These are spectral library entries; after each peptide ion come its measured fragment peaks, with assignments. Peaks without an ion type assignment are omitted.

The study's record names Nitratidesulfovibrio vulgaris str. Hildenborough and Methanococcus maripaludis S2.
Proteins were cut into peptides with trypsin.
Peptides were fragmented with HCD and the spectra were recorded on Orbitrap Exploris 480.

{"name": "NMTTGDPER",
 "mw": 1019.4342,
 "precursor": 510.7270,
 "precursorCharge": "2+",
 "data": {"102.056": [218, "immonium E"],"104.053": [1126, "immonium M"],"112.088": [221, "immonium R-NH3"],"175.120": [1572, "y1+"],"205.104": [177, "int MT-CO"],"218.097": [4195, "a2+"],"229.065": [842, "b2-NH3+"],"233.098": [277, "int MT"],"246.092": [2239, "b2+"],"329.132": [386, "b3-H2O+"],"330.116": [292, "b3-NH3+"],"337.663": [202, "y6++"],"347.139": [589, "b3+"],"379.179": [244, "y7-H2O++"],"383.208": [244, "y3-H2O+"],"384.190": [638, "y3-NH3+"],"401.216": [9103, "y3+"],"430.182": [182, "b4-H2O+"],"516.245": [511, "y4+"],"573.264": [2607, "y5+"],"674.314": [5553, "y6+"],"757.348": [479, "y7-H2O+"],"775.362": [10000, "y7+"],"906.408": [202, "y8+"]}}
Posterior probability: 99%

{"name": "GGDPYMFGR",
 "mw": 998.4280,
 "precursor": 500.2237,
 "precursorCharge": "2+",
 "data": {"115.051": [1934, "b2+"],"120.081": [1155, "immonium F"],"136.077": [630, "immonium Y"],"158.094": [1298, "y1-NH3+"],"175.120": [4538, "y1+"],"230.078": [2269, "b3+"],"232.141": [870, "y2+"],"379.210": [3430, "y3+"],"385.688": [9613, "y6++"],"510.252": [9563, "y4+"],"673.315": [10000, "y5+"],"770.367": [7965, "y6+"]}}
Posterior probability: 99%

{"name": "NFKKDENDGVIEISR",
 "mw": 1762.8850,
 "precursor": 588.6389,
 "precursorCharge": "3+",
 "data": {"102.055": [179, "immonium E"],"120.081": [956, "immonium F"],"173.129": [345, "int IS-CO"],"175.120": [797, "y1+"],"201.124": [426, "int IS"],"215.140": [382, "int IE-CO"],"234.125": [2300, "a2+"],"243.135": [593, "int IE"],"244.095": [200, "int EN"],"245.124": [308, "y2-NH3+"],"262.120": [517, "b2+"],"262.153": [581, "y2+"],"309.186": [739, "y5++"],"375.237": [2408, "y3+"],"430.202": [263, "b7-NH3++"],"438.716": [410, "b7++"],"486.270": [432, "y4-H2O+"],"487.715": [388, "b8-NH3++"],"496.230": [817, "b8++"],"504.280": [5928, "y4+"],"516.229": [679, "b9-NH3++"],"524.741": [575, "b9++"],"565.270": [189, "b10-H2O++"],"565.765": [372, "b10-NH3++"],"574.275": [678, "b10++"],"582.958": [438, "prec-NH3+++"],"617.365": [10000, "y5+"],"633.338": [210, "b5+"],"687.849": [543, "y12++"],"716.434": [1221, "y6+"],"743.389": [211, "y13-NH3++"],"751.898": [1366, "y13++"],"762.380": [327, "b6+"],"773.456": [2274, "y7+"],"825.431": [337, "y14++"],"859.404": [199, "b7-NH3+"],"876.425": [234, "b7+"],"888.484": [807, "y8+"],"991.455": [201, "b8+"],"1002.527": [243, "y9+"],"1031.448": [485, "b9-NH3+"],"1048.475": [575, "b9+"],"1130.516": [365, "b10-NH3+"],"1147.544": [605, "b10+"],"1246.595": [229, "y11+"]}}
Posterior probability: 99%